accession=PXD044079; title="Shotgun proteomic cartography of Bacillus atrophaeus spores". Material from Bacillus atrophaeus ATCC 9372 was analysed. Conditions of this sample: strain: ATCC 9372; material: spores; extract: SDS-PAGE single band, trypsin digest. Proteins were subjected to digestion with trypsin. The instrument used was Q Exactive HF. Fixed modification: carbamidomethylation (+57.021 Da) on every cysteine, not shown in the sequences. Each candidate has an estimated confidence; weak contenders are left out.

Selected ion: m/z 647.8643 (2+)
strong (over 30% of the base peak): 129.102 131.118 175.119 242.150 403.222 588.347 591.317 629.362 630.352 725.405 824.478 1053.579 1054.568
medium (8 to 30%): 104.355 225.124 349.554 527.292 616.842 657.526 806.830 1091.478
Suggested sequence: LQGTAVHAIQTR
Match confidence: 0.99
Mods: none
Chemical formula: C55H95N19O17
Precursor error: -1.0 ppm
Intensity explained: 53%
Bonds covered: 6 of 11
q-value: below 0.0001
Precursor neutral mass: 1293.714 Da
Order not fixed by the main ion series: G3-A5, A8-T11
Identified fragments: 1053.58 y_10, 725.41 y_6, 588.35 y_5, 824.48 y_7, 591.32 y_11^2+, 242.15 b_2, 175.12 y_1, 527.29 y_10^2+, 225.12 b_2-17